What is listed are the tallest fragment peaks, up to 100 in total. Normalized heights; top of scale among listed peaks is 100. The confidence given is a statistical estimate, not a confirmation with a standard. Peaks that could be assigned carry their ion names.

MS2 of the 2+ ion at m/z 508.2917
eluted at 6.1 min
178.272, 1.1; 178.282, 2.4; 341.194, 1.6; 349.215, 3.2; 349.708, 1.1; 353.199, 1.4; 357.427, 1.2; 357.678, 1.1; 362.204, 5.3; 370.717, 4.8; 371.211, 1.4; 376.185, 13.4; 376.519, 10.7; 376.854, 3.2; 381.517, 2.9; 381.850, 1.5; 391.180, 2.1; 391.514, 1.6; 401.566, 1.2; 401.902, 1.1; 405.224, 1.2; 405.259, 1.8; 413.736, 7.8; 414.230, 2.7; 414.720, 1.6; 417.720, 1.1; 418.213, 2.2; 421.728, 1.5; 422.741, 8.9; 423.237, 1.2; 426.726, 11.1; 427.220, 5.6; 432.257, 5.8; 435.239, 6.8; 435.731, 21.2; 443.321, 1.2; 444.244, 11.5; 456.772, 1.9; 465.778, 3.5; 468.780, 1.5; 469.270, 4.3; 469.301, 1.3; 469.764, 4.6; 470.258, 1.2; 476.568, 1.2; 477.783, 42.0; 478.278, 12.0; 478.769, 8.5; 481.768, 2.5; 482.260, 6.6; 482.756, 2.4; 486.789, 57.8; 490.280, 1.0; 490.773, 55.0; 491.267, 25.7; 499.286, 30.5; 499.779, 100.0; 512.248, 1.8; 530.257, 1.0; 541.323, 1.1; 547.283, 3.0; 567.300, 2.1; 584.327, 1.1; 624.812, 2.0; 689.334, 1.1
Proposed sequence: not identified

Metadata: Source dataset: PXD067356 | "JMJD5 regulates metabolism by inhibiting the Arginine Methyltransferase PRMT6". Organisms in this study: Homo sapiens and Mus musculus. Sample details: genotype: JMJD5 wild type. Protein digestion was performed with trypsin. Which instrument and fragmentation? Orbitrap Fusion Lumos and HCD.